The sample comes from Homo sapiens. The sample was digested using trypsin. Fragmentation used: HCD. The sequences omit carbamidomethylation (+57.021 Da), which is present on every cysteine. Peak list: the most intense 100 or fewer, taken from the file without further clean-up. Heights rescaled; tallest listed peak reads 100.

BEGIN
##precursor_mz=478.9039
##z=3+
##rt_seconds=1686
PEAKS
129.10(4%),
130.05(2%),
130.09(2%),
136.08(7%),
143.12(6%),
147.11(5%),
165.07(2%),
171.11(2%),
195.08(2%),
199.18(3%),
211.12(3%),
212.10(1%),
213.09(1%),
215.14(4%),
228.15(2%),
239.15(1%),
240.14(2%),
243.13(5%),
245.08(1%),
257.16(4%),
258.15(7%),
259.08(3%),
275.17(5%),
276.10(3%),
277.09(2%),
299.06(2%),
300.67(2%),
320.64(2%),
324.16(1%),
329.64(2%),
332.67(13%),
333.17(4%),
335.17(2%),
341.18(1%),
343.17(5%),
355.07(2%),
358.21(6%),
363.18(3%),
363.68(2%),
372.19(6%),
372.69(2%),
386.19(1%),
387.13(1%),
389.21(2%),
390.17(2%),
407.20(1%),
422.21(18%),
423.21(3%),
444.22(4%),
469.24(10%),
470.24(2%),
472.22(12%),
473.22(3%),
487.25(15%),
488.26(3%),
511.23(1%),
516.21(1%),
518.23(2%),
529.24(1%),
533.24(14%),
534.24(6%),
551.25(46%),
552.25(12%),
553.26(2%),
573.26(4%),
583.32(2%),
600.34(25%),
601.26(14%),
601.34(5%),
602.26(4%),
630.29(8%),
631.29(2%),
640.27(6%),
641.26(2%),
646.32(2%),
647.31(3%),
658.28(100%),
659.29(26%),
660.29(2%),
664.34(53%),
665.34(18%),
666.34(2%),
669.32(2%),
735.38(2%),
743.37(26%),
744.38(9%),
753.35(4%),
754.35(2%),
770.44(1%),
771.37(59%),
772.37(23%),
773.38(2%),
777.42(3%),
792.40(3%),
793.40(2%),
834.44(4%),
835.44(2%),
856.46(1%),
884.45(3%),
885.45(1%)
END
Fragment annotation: y1 = 147.11 | y2 = 275.17 | y3 = 422.21 | y4 = 551.25 | y5 = 664.34 | y5++ = 332.67 | y6 = 777.42 | y6++ = 389.21 | y7 = 834.44 | b2 = 228.15 | b3 = 343.17 | b4 = 472.22 | b5 = 601.26 | b6 = 658.28 | b6++ = 329.64 | b7 = 771.37 | b7++ = 386.19 | b8 = 884.45 | y1-H2O = 129.10 | y1-NH3 = 130.09 | y2-H2O = 257.16 | y2-NH3 = 258.15 | y3-CH4SO = 358.21 | y4-CH4SO = 487.25 | y4-H2O = 533.24 | y5-CH4SO = 600.34 | y5-H2O = 646.32 | y5-NH3 = 647.31 | y5-CH4SO++ = 300.67 | y5-NH3++ = 324.16 | y7-CH4SO = 770.44 | b2-NH3 = 211.12 | b6-H2O = 640.27 | b6-H2O++ = 320.64 | b7-H2O = 753.35 | a4 = 444.22 | a5 = 573.26 | a6 = 630.29 | a7 = 743.37 | a8 = 856.46 | int GL-CO = 143.12 | int GL = 171.11 | int LE-CO = 215.14 | int LE = 243.13 | int DE = 245.08 | int EM[Oxidation]-H2O = 259.08 | int M[Oxidation]Q = 276.10 | int EM[Oxidation] = 277.09 | int LEM[Oxidation] = 390.17 | int LEM[Oxidation]Q = 518.23 | y5++ isotope = 333.17 | y3 isotope = 423.21 | b4 isotope = 473.22 | y4-CH4SO isotope = 488.26 | y4 isotope = 552.25 | y4 2nd isotope = 553.26 | y5-CH4SO isotope = 601.34 | b5 isotope = 602.26 | a6 isotope = 631.29 | b6 isotope = 659.29 | b6 2nd isotope = 660.29 | y5 isotope = 665.34 | y5 2nd isotope = 666.34 | a7 isotope = 744.38 | b7-H2O isotope = 754.35 | b7 isotope = 772.37 | b7 2nd isotope = 773.38 | y7 isotope = 835.44 | b8 isotope = 885.45
First choice: ARDEEGLLEM[Oxidation]QK, 99%
PTMs: oxidation on M10
Error: +5.4 ppm
Cleavages seen: 10 of 11
Order taken from the database: A1-R2